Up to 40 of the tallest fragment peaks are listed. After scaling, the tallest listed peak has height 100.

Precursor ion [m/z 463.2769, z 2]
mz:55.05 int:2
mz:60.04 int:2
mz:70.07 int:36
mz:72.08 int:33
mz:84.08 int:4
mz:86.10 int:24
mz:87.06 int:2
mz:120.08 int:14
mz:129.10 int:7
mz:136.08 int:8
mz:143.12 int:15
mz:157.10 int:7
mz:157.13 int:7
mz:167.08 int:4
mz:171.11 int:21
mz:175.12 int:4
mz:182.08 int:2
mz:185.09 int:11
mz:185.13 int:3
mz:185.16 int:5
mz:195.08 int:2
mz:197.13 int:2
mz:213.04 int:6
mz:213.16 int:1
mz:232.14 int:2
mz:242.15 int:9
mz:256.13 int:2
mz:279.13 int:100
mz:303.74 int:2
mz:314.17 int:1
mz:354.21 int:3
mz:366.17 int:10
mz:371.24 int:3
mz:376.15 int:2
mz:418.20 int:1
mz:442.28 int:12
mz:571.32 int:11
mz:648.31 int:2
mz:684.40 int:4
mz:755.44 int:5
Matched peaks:
175.12	y1
371.24	y3
442.28	y4
571.32	y5
684.40	y6
755.44	y7
171.11	b2
242.15	b3
354.21	y3-NH3
143.12	a2
157.13	int AL-CO
185.13	int AL
197.13	int PV
314.17	int ALE
70.07	P immonium
72.08	V immonium
86.10	L/I immonium
Rank 1: VAALEAPVR [0.99]
PTMs: none
Molecular formula: C41H72N12O12
Share of listed intensity explained: 50%
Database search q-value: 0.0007
Protein match: Chaperonin GroEL (groEL, A0A3F3GZF0)
Position in protein: 441-449
Measured neutral mass: 924.539 Da
Residues the ladder does not order: V1-A2, P7-V8

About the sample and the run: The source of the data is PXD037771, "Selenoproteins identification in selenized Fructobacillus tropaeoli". Sample origin: Fructobacillus tropaeoli. Conditions of this sample: strain: CRL 2034; material: cell-free extract; medium: MRSf; time: 24 h growth; extract: size-exclusion chromatography selenium peak fraction, trypsin digest. The sample was digested using trypsin. Measured on Q Exactive HF (HCD).